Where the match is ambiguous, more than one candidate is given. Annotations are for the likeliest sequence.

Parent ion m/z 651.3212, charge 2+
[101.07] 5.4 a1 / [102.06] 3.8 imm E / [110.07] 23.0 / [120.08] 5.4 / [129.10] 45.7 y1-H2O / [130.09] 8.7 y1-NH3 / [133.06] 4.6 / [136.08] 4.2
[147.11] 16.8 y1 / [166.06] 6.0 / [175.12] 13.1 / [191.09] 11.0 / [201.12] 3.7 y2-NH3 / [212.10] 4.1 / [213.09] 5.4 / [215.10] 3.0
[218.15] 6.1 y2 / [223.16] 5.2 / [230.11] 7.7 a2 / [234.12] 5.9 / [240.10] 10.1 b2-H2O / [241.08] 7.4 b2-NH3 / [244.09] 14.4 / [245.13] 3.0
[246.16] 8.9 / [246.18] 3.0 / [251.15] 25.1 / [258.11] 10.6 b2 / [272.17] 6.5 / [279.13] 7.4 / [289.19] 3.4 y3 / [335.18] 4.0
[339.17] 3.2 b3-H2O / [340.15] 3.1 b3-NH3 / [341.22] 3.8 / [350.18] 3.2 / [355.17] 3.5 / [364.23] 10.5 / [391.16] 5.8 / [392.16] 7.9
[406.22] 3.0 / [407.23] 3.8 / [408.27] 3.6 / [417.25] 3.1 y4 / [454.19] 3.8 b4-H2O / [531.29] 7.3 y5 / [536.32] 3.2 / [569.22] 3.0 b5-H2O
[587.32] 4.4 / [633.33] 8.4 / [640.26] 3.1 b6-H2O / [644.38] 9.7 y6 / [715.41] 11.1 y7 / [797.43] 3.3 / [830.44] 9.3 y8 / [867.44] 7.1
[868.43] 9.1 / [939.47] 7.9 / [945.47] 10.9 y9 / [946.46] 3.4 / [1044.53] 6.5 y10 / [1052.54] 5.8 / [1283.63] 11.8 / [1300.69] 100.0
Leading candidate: QEVDN(+0.98)ALNQAAK - firm, 99%
Molecular formula: C53H88N16O22
Theoretical neutral mass: 1300.6259 Da
Precursor error: +1.5 ppm
Backbone bonds with an ion: 10 of 11
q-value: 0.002
Source protein: Nucleotide-binding protein SRIMR7_22155 (SRIMR7_22155, A0ABY3Z4V3)
Species: Streptomyces rimosus
Neutral mass: 1300.628 Da

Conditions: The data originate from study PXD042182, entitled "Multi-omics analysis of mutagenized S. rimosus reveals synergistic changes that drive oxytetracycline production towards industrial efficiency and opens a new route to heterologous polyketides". The analysed material came from Streptomyces rimosus subsp. rimosus. Sample conditions: material: cells. The proteins underwent trypsin digestion. Instrument = Q Exactive HF. Where isotope peaks gave a fragment's charge, it was converted to its singly charged m/z.